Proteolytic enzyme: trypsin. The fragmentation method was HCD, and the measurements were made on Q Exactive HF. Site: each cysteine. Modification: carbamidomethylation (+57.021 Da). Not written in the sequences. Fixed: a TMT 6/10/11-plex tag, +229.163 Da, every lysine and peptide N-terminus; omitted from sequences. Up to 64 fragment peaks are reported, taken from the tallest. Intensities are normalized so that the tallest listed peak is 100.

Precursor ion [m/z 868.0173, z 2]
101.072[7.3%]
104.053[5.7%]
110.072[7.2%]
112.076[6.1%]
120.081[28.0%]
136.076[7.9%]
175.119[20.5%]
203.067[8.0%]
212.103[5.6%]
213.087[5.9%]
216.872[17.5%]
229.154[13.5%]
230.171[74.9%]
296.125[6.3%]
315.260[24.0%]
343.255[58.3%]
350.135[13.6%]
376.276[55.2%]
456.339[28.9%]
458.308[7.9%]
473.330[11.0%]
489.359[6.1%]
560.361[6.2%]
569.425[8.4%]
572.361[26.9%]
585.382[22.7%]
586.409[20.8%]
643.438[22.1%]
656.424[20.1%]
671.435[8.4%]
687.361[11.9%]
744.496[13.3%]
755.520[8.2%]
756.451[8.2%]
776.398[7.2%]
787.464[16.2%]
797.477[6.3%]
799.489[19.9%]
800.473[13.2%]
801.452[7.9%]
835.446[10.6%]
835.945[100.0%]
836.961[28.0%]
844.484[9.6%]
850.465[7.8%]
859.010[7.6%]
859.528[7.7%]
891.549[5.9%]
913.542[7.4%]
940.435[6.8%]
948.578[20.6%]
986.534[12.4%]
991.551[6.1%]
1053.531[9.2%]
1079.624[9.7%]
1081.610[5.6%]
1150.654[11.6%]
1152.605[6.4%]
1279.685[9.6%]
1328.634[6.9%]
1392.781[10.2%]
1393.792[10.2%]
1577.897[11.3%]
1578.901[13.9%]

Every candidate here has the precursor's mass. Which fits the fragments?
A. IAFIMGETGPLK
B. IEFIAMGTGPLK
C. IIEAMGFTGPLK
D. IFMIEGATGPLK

The peptide is IIEAMGFTGPLK (C). Ion types: b and y; matched: 8 for A, 8 for B, 18 for C and 8 for D.

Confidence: 99%
Fragment matches: 104.053 -> M immonium, 120.081 -> F immonium, 230.171 -> whole tag, 315.260 -> a_1, 343.255 -> b_1, 376.276 -> y_1, 456.339 -> b_2, 489.359 -> y_2, 585.382 -> b_3, 586.409 -> y_3, 643.438 -> y_4, 656.424 -> b_4, 744.496 -> y_5, 787.464 -> b_5, 844.484 -> b_6, 859.010 -> precursor-H2O^2, 891.549 -> y_6, 948.578 -> y_7, 991.551 -> b_7, 1079.624 -> y_8, 1150.654 -> y_9, 1279.685 -> y_10, 1392.781 -> y_11, 1393.792 -> y_11+i